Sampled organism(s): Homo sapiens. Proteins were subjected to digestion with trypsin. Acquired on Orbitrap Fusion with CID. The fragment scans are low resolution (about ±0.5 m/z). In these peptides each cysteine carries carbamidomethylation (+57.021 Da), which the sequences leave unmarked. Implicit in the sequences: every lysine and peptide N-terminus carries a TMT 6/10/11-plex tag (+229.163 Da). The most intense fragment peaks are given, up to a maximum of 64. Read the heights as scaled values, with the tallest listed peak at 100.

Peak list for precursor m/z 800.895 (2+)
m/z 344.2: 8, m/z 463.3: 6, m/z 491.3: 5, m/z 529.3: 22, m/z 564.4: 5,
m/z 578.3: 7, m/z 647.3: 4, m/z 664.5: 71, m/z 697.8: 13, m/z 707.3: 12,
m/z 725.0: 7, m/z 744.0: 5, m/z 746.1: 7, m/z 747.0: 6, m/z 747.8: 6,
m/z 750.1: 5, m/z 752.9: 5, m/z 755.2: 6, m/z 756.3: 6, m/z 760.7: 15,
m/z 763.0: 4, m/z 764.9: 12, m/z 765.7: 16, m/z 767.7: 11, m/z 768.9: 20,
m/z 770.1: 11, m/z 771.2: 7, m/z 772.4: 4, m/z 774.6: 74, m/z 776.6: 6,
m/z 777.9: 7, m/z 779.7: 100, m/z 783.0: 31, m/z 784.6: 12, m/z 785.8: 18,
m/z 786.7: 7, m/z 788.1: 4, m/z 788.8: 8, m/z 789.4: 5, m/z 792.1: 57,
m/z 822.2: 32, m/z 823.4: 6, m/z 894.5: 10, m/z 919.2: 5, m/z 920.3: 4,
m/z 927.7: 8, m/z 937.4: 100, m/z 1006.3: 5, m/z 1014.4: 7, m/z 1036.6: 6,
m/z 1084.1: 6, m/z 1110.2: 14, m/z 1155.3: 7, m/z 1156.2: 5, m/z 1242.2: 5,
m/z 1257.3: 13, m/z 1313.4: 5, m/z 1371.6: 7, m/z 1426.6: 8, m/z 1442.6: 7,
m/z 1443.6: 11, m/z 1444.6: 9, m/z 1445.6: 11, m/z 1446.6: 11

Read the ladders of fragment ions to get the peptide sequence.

The precursor at m/z 800.895, charge 2+, has a neutral mass of 1599.775 Da.

The y-ion series, read from the C-terminus, with a start of 19.018 (water plus a proton):
y? 664.5: +645.5 = a gap of unknown composition
y? 779.7: +115.2 = D
y? 894.5: +114.8 = D
y? 1257.3: +362.8 = a gap of unknown composition
Last y ion to MH+: 343.5 = N with the terminal +229.16

b series from the N-terminal end, starting value H+ (1.007):
b1 344.2: +343.2 = N with the terminal +229.16
b2 491.3: +147.1 = F
b3 578.3: +87.0 = S
b4 707.3: +129.0 = E
b5 822.2: +114.9 = D
b6 937.4: +115.2 = D
b? 1313.4: +376.0 = a gap of unknown composition
b? 1426.6: +113.2 = L/I
From the last b ion to the whole peptide (MH+ - H2O): 156.2 = R

The steps fix NFSEDD[gap 376.0]LR, where a mass stands for residues that they leave open. Leu and Ile weigh the same, so both are written L.

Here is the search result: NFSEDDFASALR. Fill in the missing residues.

The gap of 376.0 is FASA, calculated 376.175.
The peptide's calculated mass is 1599.773 Da.

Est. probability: 0.99
Assignments: 344.2 b1+, 463.3 a2+, 491.3 b2+, 578.3 b3+, 647.3 y6-NH3+, 664.5 y6+, 707.3 b4+, 779.7 y7+, 792.1 p-H2O++, 822.2 b5+, 894.5 y8+, 919.2 b6-H2O+, 937.4 b6+, 1257.3 y11+, 1313.4 b10+, 1426.6 b11+